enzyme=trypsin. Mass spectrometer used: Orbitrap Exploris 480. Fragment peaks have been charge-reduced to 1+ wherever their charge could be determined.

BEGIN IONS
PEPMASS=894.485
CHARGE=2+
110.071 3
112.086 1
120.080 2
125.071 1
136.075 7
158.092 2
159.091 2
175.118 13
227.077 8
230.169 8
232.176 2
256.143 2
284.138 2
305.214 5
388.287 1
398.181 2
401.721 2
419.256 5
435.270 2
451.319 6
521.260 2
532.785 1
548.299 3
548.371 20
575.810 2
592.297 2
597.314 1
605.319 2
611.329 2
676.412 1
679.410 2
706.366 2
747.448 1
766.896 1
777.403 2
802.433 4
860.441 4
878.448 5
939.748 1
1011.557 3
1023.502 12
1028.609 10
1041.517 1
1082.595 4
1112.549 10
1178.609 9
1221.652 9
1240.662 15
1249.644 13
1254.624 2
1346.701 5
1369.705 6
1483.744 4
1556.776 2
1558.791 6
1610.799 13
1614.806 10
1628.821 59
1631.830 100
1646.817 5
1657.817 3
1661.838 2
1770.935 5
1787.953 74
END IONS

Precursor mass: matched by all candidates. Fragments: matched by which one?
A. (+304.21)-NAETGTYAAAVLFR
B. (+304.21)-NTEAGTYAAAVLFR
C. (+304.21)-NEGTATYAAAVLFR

C
Ion types: b and y; matched: 12 for A, 12 for B and 17 for C.

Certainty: secure
Annotation:
112.086 → imm. R-NH3
120.080 → imm. F
136.075 → imm. Y
158.092 → y(1)-NH3
175.118 → y(1)
305.214 → tag ion
419.256 → b(1)
435.270 → y(3)
548.299 → b(2)
605.319 → b(3)
676.412 → y(6)
706.366 → b(4)
747.448 → y(7)
777.403 → b(5)
860.441 → b(6)-H2O
878.448 → b(6)
1011.557 → y(9)
1023.502 → b(7)-H2O
1041.517 → b(7)
1082.595 → y(10)
1112.549 → b(8)
1240.662 → y(12)
1254.624 → b(10)
1369.705 → y(13)
1787.953 → parent